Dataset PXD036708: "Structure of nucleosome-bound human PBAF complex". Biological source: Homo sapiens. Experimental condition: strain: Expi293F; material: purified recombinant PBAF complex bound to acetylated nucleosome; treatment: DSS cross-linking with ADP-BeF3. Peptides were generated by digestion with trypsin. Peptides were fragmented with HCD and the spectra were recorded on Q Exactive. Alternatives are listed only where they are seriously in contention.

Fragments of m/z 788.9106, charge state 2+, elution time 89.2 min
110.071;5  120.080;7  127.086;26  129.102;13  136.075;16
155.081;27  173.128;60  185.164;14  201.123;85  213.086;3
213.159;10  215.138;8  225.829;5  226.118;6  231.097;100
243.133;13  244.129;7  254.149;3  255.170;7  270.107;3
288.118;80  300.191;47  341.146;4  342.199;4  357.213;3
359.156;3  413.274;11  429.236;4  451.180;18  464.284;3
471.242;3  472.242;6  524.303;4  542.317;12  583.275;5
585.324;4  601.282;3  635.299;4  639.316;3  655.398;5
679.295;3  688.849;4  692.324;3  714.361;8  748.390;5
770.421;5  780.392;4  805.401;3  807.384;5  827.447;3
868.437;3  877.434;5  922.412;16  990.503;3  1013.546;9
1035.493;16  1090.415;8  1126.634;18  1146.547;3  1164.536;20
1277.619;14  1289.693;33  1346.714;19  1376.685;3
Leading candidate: SLVIELDKDLYGPD, 0.90
Modified residues: none
Monoisotopic mass: 1575.8032 Da
Error: +2.2 ppm
Specificity: one end was not made by the enzyme
Order not fixed by the main ion series: S1-L2, P13-D14
Identified fragments:
231.097  y2
288.118  y3
451.180  y4
679.295  y6
807.384  y7
922.412  y8
1035.493  y9
1164.536  y10
1277.619  y11
639.316  y11 2+
1376.685  y12
688.849  y12 2+
201.123  b2
300.191  b3
413.274  b4
542.317  b5
655.398  b6
770.421  b7
1013.546  b9
1126.634  b10
1289.693  b11
1346.714  b12
213.086  y2-H2O
270.107  y3-H2O
524.303  b5-H2O
173.128  a2
780.392  p-NH3 2+
127.086  internal GP-CO
155.081  internal GP
185.164  internal LV-CO
213.159  internal LV
215.138  internal IE-CO
243.133  internal IE
244.129  internal DK
342.199  internal VIE
357.213  internal LDK
359.156  internal DKD
471.242  internal IELD
472.242  internal LDKD
136.075  imm. Y